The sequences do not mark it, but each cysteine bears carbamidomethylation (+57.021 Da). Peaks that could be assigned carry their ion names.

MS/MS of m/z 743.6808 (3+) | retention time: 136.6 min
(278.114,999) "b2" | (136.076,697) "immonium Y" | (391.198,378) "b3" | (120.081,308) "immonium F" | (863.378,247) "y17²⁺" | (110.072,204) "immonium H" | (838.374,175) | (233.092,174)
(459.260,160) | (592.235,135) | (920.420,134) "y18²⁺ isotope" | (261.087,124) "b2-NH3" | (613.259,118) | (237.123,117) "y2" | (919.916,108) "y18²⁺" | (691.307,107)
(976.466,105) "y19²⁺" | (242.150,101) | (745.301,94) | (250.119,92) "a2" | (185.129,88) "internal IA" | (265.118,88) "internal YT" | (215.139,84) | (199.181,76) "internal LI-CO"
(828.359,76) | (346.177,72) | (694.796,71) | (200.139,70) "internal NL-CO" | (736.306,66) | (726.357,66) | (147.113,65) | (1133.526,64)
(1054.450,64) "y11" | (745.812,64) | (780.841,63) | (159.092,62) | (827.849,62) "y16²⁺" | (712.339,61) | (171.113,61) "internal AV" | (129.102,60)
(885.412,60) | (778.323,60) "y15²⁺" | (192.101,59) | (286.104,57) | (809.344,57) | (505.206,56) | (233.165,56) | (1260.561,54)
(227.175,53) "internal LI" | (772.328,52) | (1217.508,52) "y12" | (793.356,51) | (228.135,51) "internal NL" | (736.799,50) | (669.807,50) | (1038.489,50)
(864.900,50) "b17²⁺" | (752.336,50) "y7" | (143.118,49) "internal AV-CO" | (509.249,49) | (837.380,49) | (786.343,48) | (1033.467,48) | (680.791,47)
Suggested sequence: YNLIAVSNHYGGMGGGHYTAF
Confidence: 99%
Mods: none; Chemical formula: C101H141N27O29S; Calculated monoisotopic mass: 2228.0109 Da; Error: +4.3 ppm; Observed mass: 2228.021 Da; Order not shown by the fragments: Y1-N2, S7-H9, G11-G14, G15-H17, Y18-T19, A20-F21

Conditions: This sample is of Homo sapiens origin. Experimental condition: material: prostate tissue (FFPE radical prostatectomy); extract: whole cell protein extract, SAX fractionated; method: Super-SILAC spike-in reference, Q Exactive. Fragmentation: HCD.